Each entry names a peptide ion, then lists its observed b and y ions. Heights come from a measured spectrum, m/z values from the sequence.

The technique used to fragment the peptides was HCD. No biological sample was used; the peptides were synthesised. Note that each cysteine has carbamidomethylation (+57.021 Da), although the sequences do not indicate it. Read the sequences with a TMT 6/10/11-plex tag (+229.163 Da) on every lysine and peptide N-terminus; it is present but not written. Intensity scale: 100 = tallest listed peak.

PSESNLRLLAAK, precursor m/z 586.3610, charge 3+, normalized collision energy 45
376.276=90.0 "y1+"
414.255=21.0 "b2+"
447.313=74.0 "y2+"
450.813=5.0 "y6++"
507.283=16.0 "b7++"
507.355=5.0 "y7++"
518.350=92.0 "y3+"
543.298=48.0 "b3+"
563.825=3.0 "b8++"
607.893=18.0 "y9++"
620.367=6.0 "b9++"
630.330=40.0 "b4+"
631.434=56.0 "y4+"
655.885=9.0 "b10++"
691.404=2.0 "b11++"
715.930=8.0 "y11++"
744.373=100.0 "b5+"
744.518=37.0 "y5+"
857.457=27.0 "b6+"
1013.558=3.0 "b7+"
1126.642=4.0 "b8+"

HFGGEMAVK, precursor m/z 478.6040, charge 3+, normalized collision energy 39
184.118=2.0 "b1++"
238.176=1.0 "y2++"
257.652=4.0 "b2++"
286.163=21.0 "b3++"
314.674=29.0 "b4++"
367.229=50.0 "b1+"
376.276=100.0 "y1+"
379.195=75.0 "b5++"
444.715=13.0 "b6++"
475.344=70.0 "y2+"
480.234=1.0 "b7++"
514.298=12.0 "b2+"
546.381=53.0 "y3+"
571.319=9.0 "b3+"
628.340=18.0 "b4+"
677.422=12.0 "y4+"
757.383=44.0 "b5+"
888.424=5.0 "b6+"
959.461=2.0 "b7+"

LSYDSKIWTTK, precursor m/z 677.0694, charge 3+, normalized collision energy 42
343.254=100.0 "b1+"
376.276=98.0 "y1+"
430.286=59.0 "b2+"
477.323=67.0 "y2+"
576.837=52.0 "b6++"
578.371=76.0 "y3+"
593.350=15.0 "b3+"
617.900=4.0 "y6++"
633.379=20.0 "b7++"
661.416=41.0 "y7++"
708.377=93.0 "b4+"
718.929=4.0 "y8++"
726.419=11.0 "b8++"
764.450=73.0 "y4+"
776.942=4.0 "b9++"
795.409=16.0 "b5+"
800.461=5.0 "y9++"
827.466=3.0 "b10++"
843.977=14.0 "y10++"
877.534=23.0 "y5+"
1152.667=4.0 "b6+"
1265.751=3.0 "b7+"

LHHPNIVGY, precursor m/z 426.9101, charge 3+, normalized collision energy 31
182.081=56.0 "y1+"
239.103=32.0 "y2+"
309.190=19.0 "b3++"
343.254=6.0 "b1+"
357.716=5.0 "b4++"
414.738=100.0 "b5++"
471.280=28.0 "b6++"
480.313=42.0 "b2+"
520.814=4.0 "b7++"
549.325=3.0 "b8++"
617.372=65.0 "b3+"

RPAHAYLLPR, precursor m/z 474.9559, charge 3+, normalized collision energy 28
175.119=32.0 "y1+"
193.639=6.0 "b1++"
272.172=10.0 "y2+"
277.684=10.0 "b3++"
346.214=38.0 "b4++"
381.732=36.0 "b5++"
385.256=14.0 "y3+"
386.271=6.0 "b1+"
435.253=9.0 "y7++"
463.264=65.0 "b6++"
498.340=25.0 "y4+"
519.806=100.0 "b7++"
554.361=3.0 "b3+"
576.348=95.0 "b8++"
624.874=6.0 "b9++"
661.403=41.0 "y5+"
732.440=44.0 "y6+"
869.499=3.0 "y7+"
1037.589=3.0 "y9+"
1038.605=4.0 "b7+"

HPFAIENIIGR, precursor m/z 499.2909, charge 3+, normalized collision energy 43
175.119=12.0 "y1+"
184.118=4.0 "b1++"
232.140=11.0 "y2+"
232.645=4.0 "b2++"
306.179=15.0 "b3++"
341.697=14.0 "b4++"
345.224=15.0 "y3+"
367.229=100.0 "b1+"
458.309=7.0 "y4+"
464.282=4.0 "b2+"
572.352=15.0 "y5+"
611.350=10.0 "b3+"
682.387=12.0 "b4+"
701.394=14.0 "y6+"
814.478=5.0 "y7+"
885.515=6.0 "y8+"
1032.584=1.0 "y9+"

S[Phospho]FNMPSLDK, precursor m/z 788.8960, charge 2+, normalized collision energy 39
376.276=100.0 "y1+"
397.169=12.0 "b1+"
491.303=17.0 "y2+"
604.387=9.0 "y3+"
658.280=11.0 "b3+"
691.419=47.0 "y4+"
788.472=51.0 "y5+"
919.512=6.0 "y6+"
1033.555=4.0 "y7+"
1180.623=3.0 "y8+"